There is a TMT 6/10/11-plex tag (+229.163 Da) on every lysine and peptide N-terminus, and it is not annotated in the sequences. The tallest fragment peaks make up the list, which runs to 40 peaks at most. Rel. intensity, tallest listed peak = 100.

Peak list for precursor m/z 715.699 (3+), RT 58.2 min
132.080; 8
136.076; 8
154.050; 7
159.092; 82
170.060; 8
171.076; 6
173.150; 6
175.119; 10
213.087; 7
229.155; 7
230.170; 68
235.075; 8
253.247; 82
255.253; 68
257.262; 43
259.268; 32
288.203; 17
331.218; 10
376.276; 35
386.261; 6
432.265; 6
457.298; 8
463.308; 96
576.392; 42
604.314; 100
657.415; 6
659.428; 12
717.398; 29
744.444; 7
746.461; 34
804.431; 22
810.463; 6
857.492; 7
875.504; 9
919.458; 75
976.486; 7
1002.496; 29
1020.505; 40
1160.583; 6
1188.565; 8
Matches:
1. TTGDISDTWESM[Oxidation]ISK - 99%
PTMs: oxidation on M12; Molecular formula: C86[13C]8H151N19[15N]2O33S; Observed mass: 2144.075 Da
Matched peaks:
159.092  W immonium
230.170  intact tag
235.075  int SM[Oxidation]
331.218  b(1)
376.276  y(1)
432.265  b(2)
463.308  y(2)
576.392  y(3)
604.314  b(4)
659.428  y(4)-CH4SO
717.398  b(5)
746.461  y(5)-CH4SO
804.431  b(6)
810.463  y(5)
875.504  y(6)-CH4SO
919.458  b(7)
1002.496  b(8)-H2O
1020.505  b(8)
1188.565  b(9)-H2O

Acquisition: Sample from Lathyrus oleraceus subsp. oleraceus. Proteins were proteolysed with trypsin. Mass spectrometer: Q Exactive.